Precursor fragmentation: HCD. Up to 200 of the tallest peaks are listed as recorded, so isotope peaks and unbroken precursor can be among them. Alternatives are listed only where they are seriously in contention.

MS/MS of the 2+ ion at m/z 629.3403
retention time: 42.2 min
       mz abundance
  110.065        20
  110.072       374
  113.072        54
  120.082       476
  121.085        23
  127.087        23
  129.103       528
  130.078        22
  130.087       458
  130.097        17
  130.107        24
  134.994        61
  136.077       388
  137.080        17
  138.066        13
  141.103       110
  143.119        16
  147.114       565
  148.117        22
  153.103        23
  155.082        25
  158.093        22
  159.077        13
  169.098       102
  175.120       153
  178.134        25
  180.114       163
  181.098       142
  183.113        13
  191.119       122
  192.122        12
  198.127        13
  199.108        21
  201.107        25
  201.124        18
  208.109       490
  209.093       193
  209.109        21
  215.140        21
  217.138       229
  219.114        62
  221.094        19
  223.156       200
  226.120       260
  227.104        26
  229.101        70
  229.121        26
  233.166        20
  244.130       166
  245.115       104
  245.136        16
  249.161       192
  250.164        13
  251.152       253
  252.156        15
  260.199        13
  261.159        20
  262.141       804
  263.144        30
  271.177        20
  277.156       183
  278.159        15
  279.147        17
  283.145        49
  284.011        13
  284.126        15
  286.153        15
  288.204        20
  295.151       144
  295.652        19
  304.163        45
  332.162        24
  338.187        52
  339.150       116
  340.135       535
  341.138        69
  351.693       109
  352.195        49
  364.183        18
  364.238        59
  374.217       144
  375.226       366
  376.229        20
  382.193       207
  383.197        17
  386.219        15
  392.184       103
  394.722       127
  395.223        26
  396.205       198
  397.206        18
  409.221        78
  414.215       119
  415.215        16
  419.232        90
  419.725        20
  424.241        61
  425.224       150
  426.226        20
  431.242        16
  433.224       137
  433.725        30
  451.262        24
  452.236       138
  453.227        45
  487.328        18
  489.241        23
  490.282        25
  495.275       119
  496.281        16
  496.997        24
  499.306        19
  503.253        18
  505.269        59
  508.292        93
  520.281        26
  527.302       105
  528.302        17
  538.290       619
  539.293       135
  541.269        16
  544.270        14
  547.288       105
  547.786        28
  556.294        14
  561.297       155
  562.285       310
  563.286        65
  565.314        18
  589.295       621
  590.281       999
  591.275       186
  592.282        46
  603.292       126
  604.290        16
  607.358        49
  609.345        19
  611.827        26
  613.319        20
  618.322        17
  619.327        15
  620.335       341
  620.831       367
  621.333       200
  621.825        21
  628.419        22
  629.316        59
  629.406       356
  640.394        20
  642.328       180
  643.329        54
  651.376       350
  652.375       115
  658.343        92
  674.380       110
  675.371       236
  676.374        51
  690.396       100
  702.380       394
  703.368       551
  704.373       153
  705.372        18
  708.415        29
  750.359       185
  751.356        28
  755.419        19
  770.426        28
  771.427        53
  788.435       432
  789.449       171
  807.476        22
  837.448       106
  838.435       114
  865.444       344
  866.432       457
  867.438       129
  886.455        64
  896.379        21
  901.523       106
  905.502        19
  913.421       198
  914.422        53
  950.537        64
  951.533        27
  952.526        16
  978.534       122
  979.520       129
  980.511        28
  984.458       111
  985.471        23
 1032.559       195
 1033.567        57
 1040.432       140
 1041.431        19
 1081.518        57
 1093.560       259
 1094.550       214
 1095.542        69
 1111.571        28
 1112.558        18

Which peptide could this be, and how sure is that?
QPMIHIYLDK [0.99]

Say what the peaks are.
110.072 (imm H), 129.103 (y1-H2O), 130.087 (y1-NH3), 136.077 (imm Y), 137.080 (imm Y isotope), 147.114 (y1), 148.117 (y1 isotope), 198.127 (a2), 201.107 (int. PM-CO), 201.124 (int. LD-CO), 208.109 (b2-H2O), 209.093 (b2-NH3), 223.156 (int. IH-CO), 226.120 (b2), 229.101 (int. PM), 229.121 (int. LD), 244.130 (y2-H2O), 245.115 (y2-NH3), 245.136 (y2-H2O isotope), 249.161 (int. IY-CO), 250.164 (int. IY-CO isotope), 251.152 (int. IH), 252.156 (int. IH isotope), 262.141 (y2), 263.144 (y2 isotope), 277.156 (int. IY), 278.159 (int. IY isotope), 295.151 (b5-H2O 2+), 295.652 (b5-H2O 2+ isotope), 339.150 (b3-H2O), 340.135 (b3-NH3), 341.138 (b3-NH3 isotope), 351.693 (b6-H2O 2+), 352.195 (b6-H2O 2+ isotope), 364.238 (int. IHI), 375.226 (y3), 376.229 (y3 isotope), 382.193 (int. MIH), 383.197 (int. MIH isotope), 392.184 (int. YLD), 394.722 (y6 2+), 395.223 (y6 2+ isotope), 414.215 (int. HIY), 415.215 (int. HIY isotope), 433.224 (b7-H2O 2+), 433.725 (b7-H2O 2+ isotope), 451.262 (y7 2+), 452.236 (b4-H2O), 495.275 (int. MIHI), 496.281 (int. MIHI isotope), 505.269 (int. IYLD), 520.281 (y4-H2O), 527.302 (int. IHIY), 528.302 (int. IHIY isotope), 538.290 (y4), 539.293 (y4 isotope), 565.314 (y9 2+), 589.295 (b5-H2O), 590.281 (b5-NH3), 620.335 (precursor-H2O 2+), 620.831 (precursor-NH3 2+), 621.333 (precursor-NH3 2+ isotope), 651.376 (y5), 652.375 (y5 isotope), 702.380 (b6-H2O), 703.368 (b6-NH3), 704.373 (b6-NH3 isotope), 705.372 (b6-NH3 2nd isotope), 770.426 (y6-H2O), 788.435 (y6), 865.444 (b7-H2O), 866.432 (b7-NH3), 867.438 (b7-NH3 isotope), 901.523 (y7), 978.534 (b8-H2O), 979.520 (b8-NH3), 1032.559 (y8), 1033.567 (y8 isotope), 1093.560 (b9-H2O), 1094.550 (b9-NH3), 1111.571 (b9)